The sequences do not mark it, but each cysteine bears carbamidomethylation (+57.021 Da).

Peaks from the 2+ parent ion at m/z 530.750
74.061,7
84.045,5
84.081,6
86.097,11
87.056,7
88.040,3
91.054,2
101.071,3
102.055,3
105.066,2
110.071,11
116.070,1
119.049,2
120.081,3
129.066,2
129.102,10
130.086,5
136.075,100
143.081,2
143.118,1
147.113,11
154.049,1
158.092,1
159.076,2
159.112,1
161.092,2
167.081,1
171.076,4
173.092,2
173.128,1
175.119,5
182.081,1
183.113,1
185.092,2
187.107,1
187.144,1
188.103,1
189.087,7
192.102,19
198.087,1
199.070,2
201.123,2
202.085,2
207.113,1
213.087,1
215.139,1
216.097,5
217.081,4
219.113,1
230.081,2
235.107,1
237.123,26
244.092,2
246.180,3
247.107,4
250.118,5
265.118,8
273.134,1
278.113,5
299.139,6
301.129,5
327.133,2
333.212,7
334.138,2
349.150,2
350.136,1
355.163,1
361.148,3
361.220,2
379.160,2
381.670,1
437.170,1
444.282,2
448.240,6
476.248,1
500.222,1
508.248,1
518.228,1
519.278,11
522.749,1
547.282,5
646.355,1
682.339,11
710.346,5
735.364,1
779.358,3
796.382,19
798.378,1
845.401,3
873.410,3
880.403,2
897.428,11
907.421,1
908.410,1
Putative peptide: YTNYADSVK
Reliability: 0.99
Modified residues: none | Molecular formula: C47H69N11O17 | Intensity explained: 64% | Cleavages seen: 8 of 8 | From protein: Immunoglobulin heavy variable 3-11 (IGHV3-11, P01762) | Species: Homo sapiens | Measured neutral mass: 1059.485 Da
Peak identities: 136.08: Y immonium, 237.12: a2, 796.38: y7, 147.11: y1, 682.34: y6, 519.28: y5, 897.43: y8, 129.10: y1-18, 265.12: b2, 333.21: y3, 87.06: N immonium, 74.06: T immonium, 448.24: y4, 84.08: K-17 immonium, 216.10: internal TN, 130.09: y1-17, 250.12: internal NY-28, 278.11: internal NY, 247.11: b2-18, 246.18: y2, 88.04: D immonium, 361.15: b3-18, 779.36: y7-17, 379.16: b3, 880.40: y8-17, 349.15: internal NYA, 350.14: internal YAD, 187.11: internal SV, 198.09: internal TN-18, 188.10: internal TN-28, 159.11: internal SV-28, 235.11: internal YA, 207.11: internal YA-28

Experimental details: The material is from Homo sapiens. Conditions of this sample: material: serum antibodies; extract: desmoglein affinity column unbound fraction; method: LC-MS/MS, Q Exactive Plus. MS2 fragmentation method: HCD.